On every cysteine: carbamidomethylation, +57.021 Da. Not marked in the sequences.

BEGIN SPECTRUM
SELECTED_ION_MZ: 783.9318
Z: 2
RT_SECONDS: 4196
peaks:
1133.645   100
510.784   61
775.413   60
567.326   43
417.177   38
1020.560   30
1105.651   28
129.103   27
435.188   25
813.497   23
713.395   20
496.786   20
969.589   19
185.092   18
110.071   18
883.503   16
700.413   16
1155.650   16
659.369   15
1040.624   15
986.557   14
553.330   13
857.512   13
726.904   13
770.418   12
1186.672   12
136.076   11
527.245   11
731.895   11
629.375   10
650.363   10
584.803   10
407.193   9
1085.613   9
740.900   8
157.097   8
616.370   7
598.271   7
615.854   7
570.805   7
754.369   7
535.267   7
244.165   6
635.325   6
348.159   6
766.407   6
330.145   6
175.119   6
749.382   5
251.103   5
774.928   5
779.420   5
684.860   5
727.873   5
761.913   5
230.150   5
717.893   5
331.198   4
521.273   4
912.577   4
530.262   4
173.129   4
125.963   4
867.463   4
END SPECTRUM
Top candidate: [-17.0265]-QATKDAGVIAGLNVAR
Reliability: near certain, 99%
Elemental formula: C67H115N21O22 | Precursor mass error: -2.2 ppm | Share of listed intensity explained: 21% | Bond coverage: 8 of 15
Peak annotations:
  175.119 y1
  527.245 b5
  629.375 y6
  700.413 y7
  754.369 b8
  774.928 parent-H2O 2+
  775.413 parent-NH3 2+
  813.497 y8
  867.463 b9
  912.577 y9
  969.589 y10
  1040.624 y11
  1155.650 y12

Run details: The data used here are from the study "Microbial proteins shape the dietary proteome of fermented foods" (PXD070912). Protein digestion was performed with trypsin. Spectra from Orbitrap Exploris 480, fragmentation method HCD.